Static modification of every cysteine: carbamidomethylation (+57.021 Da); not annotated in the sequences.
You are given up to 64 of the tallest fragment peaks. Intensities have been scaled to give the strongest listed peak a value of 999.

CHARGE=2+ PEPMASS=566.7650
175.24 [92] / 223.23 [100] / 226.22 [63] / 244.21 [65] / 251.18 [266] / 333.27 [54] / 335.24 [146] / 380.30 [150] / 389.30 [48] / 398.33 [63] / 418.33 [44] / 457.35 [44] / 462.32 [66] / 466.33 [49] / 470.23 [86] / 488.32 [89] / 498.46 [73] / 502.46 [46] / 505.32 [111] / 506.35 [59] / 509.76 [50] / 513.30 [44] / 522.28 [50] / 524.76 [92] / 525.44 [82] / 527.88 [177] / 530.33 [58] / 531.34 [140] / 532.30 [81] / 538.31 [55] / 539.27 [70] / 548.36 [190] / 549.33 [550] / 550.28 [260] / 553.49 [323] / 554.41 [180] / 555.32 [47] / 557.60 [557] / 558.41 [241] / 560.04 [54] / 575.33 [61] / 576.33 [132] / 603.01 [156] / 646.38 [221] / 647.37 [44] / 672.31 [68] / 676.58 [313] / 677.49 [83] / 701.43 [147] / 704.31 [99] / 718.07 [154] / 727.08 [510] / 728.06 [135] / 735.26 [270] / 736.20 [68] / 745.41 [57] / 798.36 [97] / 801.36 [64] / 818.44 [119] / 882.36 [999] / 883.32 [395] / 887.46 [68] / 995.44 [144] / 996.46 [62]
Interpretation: HLFGDVECR
Certainty: very likely, 95%
Mods: only the fixed ones; Molecular formula: C48H73N15O15S; Error: +2.0 ppm; Source protein: phenylalanine--tRNA ligase (CHLRE_02g079600v5, A0A2K3E0H7); Species: Chlamydomonas reinhardtii; Order not shown by the fragments: G4-E7
Interpreted peaks:
175.24 [92] y(1) / 223.23 [100] a(2) / 226.22 [63] ? / 244.21 [65] ? / 251.18 [266] b(2) / 333.27 [54] ? / 335.24 [146] y(2) or b(6)++ / 380.30 [150] b(3)-H2O / 389.30 [48] ? / 398.33 [63] b(3) / 418.33 [44] ? / 457.35 [44] ? / 462.32 [66] ? / 466.33 [49] ? / 470.23 [86] ? / 488.32 [89] ? / 498.46 [73] y(8)++ / 502.46 [46] ? / 505.32 [111] ? / 506.35 [59] ? / 509.76 [50] ? / 513.30 [44] ? / 522.28 [50] ? / 524.76 [92] ? / 525.44 [82] ? / 527.88 [177] ? / 530.33 [58] ? / 531.34 [140] ? / 532.30 [81] ? / 538.31 [55] ? / 539.27 [70] ? / 548.36 [190] ? / 549.33 [550] ? / 550.28 [260] ? / 553.49 [323] ? / 554.41 [180] ? / 555.32 [47] ? / 557.60 [557] parent-H2O++ / 558.41 [241] ? / 560.04 [54] ? / 575.33 [61] ? / 576.33 [132] ? / 603.01 [156] ? / 646.38 [221] ? / 647.37 [44] ? / 672.31 [68] ? / 676.58 [313] ? / 677.49 [83] ? / 701.43 [147] ? / 704.31 [99] ? / 718.07 [154] ? / 727.08 [510] ? / 728.06 [135] ? / 735.26 [270] y(6) / 736.20 [68] y(6) isotope / 745.41 [57] ? / 798.36 [97] b(7) / 801.36 [64] ? / 818.44 [119] ? / 882.36 [999] y(7) / 883.32 [395] y(7) isotope / 887.46 [68] ? / 995.44 [144] y(8) / 996.46 [62] y(8) isotope

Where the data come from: Source organism: Chlamydomonas reinhardtii. The sample: run type: fraction series; material: whole cells; fraction: 50. Digestion protease: trypsin. Peptides were fragmented with CID. Fragments were measured at unit resolution, so match them within 0.5 m/z.